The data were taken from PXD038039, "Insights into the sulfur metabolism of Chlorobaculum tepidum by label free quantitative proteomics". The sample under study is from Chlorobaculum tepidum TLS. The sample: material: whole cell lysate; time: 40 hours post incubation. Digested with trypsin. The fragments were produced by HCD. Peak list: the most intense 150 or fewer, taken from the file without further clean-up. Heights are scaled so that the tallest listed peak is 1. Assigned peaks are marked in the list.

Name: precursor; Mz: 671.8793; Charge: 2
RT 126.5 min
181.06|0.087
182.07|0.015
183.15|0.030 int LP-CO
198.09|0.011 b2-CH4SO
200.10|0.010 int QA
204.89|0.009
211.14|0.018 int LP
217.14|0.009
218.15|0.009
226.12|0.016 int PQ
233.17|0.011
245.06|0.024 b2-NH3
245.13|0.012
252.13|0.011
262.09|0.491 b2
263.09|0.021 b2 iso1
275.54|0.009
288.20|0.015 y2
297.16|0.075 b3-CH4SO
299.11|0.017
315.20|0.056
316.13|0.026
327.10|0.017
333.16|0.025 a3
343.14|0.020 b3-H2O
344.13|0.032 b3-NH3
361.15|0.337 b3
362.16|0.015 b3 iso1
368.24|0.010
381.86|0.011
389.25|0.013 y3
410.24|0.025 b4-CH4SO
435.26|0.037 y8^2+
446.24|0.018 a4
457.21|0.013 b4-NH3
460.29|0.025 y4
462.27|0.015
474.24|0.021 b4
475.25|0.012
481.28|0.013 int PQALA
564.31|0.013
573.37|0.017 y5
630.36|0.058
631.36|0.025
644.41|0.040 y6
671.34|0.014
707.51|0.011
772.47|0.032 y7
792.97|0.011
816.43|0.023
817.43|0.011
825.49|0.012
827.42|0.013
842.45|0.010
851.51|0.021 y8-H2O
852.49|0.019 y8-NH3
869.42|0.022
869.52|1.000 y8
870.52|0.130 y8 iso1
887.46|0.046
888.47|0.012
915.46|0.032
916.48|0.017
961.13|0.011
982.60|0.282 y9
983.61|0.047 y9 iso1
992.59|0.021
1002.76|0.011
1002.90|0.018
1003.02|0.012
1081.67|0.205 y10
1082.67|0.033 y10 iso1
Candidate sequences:
* NM[+15.9949]VLPQALATLR - 99%
Modifications: oxidation on M2; Chemical formula: C58H103N17O17S; Precursor error: +0.1 ppm; Matched intensity: 81%; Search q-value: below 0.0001; Taxon: Chlorobaculum tepidum; Measured neutral mass: 1341.744 Da; Order not fixed by the main ion series: N1-M2, L11-R12
Likely also present: IMKDIEANPLAADPAFPAK (3+, m/z 671.36): y2 218.15, b2 245.13, y3 315.20, y4 462.27, y6 630.36, y8 816.43, y9 887.46, b8 915.46